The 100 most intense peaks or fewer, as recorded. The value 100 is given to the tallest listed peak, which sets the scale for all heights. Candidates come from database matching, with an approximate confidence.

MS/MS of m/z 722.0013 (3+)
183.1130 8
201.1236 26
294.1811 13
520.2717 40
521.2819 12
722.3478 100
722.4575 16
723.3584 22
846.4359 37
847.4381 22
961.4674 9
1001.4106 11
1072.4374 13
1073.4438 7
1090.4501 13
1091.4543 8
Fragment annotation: 201.1236 (a2), 294.1811 (y2), 520.2717 (y4), 846.4359 (y7), 847.4381 (y7 13C), 961.4674 (y8), 1001.4106 (b8-H2O), 1072.4374 (b9-H2O), 1073.4438 (b9-H2O 13C), 1090.4501 (b9), 1091.4543 (b9 13C)
Leading candidate: EVFEDHDFAIDPTQPEFK, 90%
Modified residues: none; Elemental formula: C99H138N22O33; Theoretical neutral mass: 2162.9797 Da; Precursor mass error: +1.1 ppm; Explained intensity: 56%; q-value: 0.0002; Taxon: Saccharomyces cerevisiae; Measured neutral mass: 2162.982 Da; Order not fixed by the main ion series: E1-A9, P12-Q14, P15-E16, F17-K18

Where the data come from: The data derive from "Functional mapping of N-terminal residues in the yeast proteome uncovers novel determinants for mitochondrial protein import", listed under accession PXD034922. The sample was obtained from Saccharomyces cerevisiae. The study tests whether N-terminal acetyltransferases NatA, NatB and NatC bind translating ribosomes that make specific sets of proteins, especially mitochondrial precursors for NatC. Protein A-tagged catalytic subunits (Ard1p, Nat3p, Mak3p) were immunoprecipitated by selective translating ribosome affinity purification, with an untagged strain as control. Co-purified proteins were identified by label-free LC-MS/MS in two independent experiments. IgG affinity purification of protein A-tagged NAT subunits with ribosomes; overnight trypsin digestion; nanoLC C18 50 cm column, 98 min gradient; Q Exactive Plus, positive mode, Top20 data-dependent HCD. Sample conditions: strain: BY4741; material: cells; genotype: ARD1-protein A tagged; treatment: bait Ard1p (NatA); extract: IgG affinity purification of translating ribosomes (sel-TRAP). Cleaved with trypsin. MS2 fragmentation method: HCD.